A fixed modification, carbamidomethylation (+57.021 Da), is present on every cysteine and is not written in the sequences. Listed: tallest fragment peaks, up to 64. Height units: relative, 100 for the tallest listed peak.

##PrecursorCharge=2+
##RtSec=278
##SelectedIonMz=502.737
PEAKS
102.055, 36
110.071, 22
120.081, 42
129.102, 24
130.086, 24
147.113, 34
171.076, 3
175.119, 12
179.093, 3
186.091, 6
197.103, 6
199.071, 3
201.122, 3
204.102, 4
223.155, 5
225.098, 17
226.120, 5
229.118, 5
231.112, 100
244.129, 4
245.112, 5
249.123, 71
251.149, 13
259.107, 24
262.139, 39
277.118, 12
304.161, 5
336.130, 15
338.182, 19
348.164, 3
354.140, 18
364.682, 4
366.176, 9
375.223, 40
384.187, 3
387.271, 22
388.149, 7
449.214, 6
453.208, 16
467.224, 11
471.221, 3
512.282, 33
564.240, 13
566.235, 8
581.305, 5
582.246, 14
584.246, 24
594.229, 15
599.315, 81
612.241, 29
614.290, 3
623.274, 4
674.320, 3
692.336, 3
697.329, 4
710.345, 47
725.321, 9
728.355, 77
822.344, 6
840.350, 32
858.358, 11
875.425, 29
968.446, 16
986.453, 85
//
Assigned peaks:
- 147.113: y1 +K
- 262.139: y2 +D
- 375.223: y3 +L
- 512.282: y4 +H
- 599.315: y5 +S
- 728.355: y6 +E
- 364.682: y6^2+
- 875.425: y7 +F
- 277.118: b2 +EF
- 858.358: b7
- 129.102: y1-18
- 130.086: y1-17
- 244.129: y2-18
- 245.112: y2-17
- 581.305: y5-18
- 710.345: y6-18
- 259.107: b2-18
- 388.149: b3-18
- 612.241: b5-18
- 725.321: b6-18
- 840.350: b7-18
- 102.055: a1
- 249.123: a2
- 197.103: internal SH-28
- 201.122: internal LD-28
- 223.155: internal HL-28
- 225.098: internal SH
- 229.118: internal LD
- 251.149: internal HL
- 336.130: internal ESH-18
- 338.182: internal SHL
- 354.140: internal ESH
- 366.176: internal HLD
- 453.208: internal SHLD
- 467.224: internal ESHL
- 110.071: H immonium
- 120.081: F immonium
Call: EFESHLDK
P(correct): 0.99
Modifications: none
Molecular formula: C44H65N11O16
Theoretical neutral mass: 1003.4611 Da
Matched intensity: 70%
Bond coverage: 7 of 7
Precursor neutral mass: 1003.459 Da

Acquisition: For digestion, trypsin was used. MS/MS acquired on Orbitrap Fusion Lumos.